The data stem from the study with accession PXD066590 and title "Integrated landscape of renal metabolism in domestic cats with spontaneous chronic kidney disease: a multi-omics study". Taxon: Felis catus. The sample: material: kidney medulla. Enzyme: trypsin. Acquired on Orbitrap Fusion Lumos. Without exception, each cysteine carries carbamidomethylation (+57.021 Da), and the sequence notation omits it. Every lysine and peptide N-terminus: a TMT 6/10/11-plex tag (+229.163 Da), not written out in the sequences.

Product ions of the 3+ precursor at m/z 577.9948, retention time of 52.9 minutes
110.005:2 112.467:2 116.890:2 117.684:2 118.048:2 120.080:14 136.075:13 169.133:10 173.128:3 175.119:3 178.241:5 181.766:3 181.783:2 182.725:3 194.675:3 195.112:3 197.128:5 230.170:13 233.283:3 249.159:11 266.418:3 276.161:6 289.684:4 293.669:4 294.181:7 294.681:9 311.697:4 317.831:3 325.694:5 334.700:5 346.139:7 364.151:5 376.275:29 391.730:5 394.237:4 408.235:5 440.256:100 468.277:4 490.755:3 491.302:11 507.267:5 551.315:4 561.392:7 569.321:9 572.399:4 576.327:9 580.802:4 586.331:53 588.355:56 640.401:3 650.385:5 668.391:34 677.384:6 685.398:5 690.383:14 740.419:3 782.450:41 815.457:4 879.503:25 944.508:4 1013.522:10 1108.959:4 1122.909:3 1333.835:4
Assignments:
m/z 120.080: Imm-F
m/z 230.170: whole tag
m/z 276.161: b3-H2O 2+
m/z 294.681: y3 2+
m/z 325.694: b4-H2O 2+
m/z 334.700: b4 2+
m/z 346.139: internal FES-H2O
m/z 364.151: internal FES
m/z 376.275: y1
m/z 408.235: b5 2+
m/z 468.277: b2
m/z 491.302: y2
m/z 507.267: b7-H2O 2+
m/z 551.315: b3-H2O
m/z 569.321: b3
m/z 588.355: y3
m/z 640.401: a4
m/z 650.385: b4-H2O
m/z 668.391: b4
m/z 815.457: b5
m/z 944.508: b6
m/z 1013.522: b7-H2O
Top candidate: HTTVFESLPDK
ID confidence: firm
PTMs: only the fixed ones
Elemental formula: C73[13C]8H128N16[15N]2O23
Precursor mass error: +1.0 ppm
Share of listed intensity explained: 38%
From protein: Lactotransferrin (LTF, A0ABI7ZHK1)
Location: 230-240
Measured neutral mass: 1730.963 Da
Order taken from the database: H1-T2, S7-L8